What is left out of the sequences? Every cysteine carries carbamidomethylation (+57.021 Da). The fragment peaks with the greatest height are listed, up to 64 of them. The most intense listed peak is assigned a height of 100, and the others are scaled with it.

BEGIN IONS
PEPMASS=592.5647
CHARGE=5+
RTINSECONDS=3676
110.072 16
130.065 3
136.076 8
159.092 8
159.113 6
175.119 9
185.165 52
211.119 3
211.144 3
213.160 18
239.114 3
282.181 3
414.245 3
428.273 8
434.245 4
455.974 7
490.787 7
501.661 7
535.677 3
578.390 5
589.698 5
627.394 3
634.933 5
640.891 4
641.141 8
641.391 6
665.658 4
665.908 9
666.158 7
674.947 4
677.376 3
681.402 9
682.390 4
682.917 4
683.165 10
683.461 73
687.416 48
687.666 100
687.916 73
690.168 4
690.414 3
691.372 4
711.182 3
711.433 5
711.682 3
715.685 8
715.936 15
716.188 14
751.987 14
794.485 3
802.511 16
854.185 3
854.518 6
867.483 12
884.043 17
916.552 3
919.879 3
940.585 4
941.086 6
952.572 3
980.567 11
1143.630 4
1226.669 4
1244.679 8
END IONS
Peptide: VLSVARPGLWLYTHPLIKLLFLPRR (90%)
Elemental formula: C144H232N38O29
Monoisotopic mass: 2957.7847 Da
Precursor error: +0.8 ppm
Bonds covered: 11 of 24
Measured neutral mass: 2957.787 Da
Order taken from the database: V1-L2, S3-V4, A5-W10, I17-L22, P23-R24
Peak assignments: y1 175.119 | y3 428.273 | y9++ 578.390 | y10++ 634.933 | y11++ 683.461 | y11+++ 455.974 | y12++ 751.987 | y12+++ 501.661 | y13++ 802.511 | y14++ 884.043 | y14+++ 589.698 | y15++ 940.585 | y15+++ 627.394 | y21+++ 854.185 | b2 213.160 | y11-NH3++ 674.947 | b3-H2O 282.181 | a2 185.165 | int SVAR 414.245 | H immonium 110.072 | Y immonium 136.076 | W immonium 159.092 | y21+++ M+1 854.518 | y15++ M+1 941.086

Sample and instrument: This sample is of Homo sapiens origin. Proteolysis was carried out with trypsin. Fragmentation technique: HCD.